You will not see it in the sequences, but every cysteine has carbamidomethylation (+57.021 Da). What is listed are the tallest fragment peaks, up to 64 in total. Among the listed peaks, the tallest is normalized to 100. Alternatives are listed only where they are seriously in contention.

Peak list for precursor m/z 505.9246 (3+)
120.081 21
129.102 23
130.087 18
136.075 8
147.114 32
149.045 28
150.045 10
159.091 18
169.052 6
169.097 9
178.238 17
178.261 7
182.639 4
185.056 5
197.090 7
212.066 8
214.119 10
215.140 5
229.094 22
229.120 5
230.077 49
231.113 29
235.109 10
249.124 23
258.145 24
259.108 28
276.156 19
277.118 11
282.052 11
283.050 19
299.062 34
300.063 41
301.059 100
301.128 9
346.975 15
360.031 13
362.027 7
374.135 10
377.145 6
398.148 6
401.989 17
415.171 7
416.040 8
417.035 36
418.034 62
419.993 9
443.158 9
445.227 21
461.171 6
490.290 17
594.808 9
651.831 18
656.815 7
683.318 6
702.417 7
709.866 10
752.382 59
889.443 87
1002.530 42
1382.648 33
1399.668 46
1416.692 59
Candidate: VNNWLHFDTLEK
How sure: near certain
Mass error: +0.1 ppm; Intensity explained: 41%; Bond coverage: 9 of 11; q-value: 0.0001; Protein's organism: Trichoplusia ni; Neutral mass: 1514.752 Da; Order taken from the database: F7-D8, T9-L10
Peak identities: 147.11 -> y1, 276.16 -> y2, 490.29 -> y4, 752.38 -> y6, 889.44 -> y7, 445.23 -> y7 2+, 1002.53 -> y8, 594.81 -> y9 2+, 651.83 -> y10 2+, 1416.69 -> y11, 214.12 -> b2, 129.10 -> y1-H2O, 130.09 -> y1-NH3, 258.15 -> y2-H2O, 1399.67 -> y11-NH3, 197.09 -> b2-NH3, 120.08 -> imm F, 159.09 -> imm W

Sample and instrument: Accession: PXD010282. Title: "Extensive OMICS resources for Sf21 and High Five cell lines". Species listed for the study: Spodoptera frugiperda and Trichoplusia ni. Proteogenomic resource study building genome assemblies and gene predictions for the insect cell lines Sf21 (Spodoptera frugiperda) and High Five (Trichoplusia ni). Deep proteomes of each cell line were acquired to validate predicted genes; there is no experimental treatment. The sample: strain: High Five; material: cells; extract: tryptic peptides, high pH reversed-phase prefractionated; method: MaxQuant Andromeda peak list, HCD FTMS. Protein digestion was performed with trypsin. Fragment m/z values are singly charged equivalents where a charge could be assigned, and as recorded otherwise.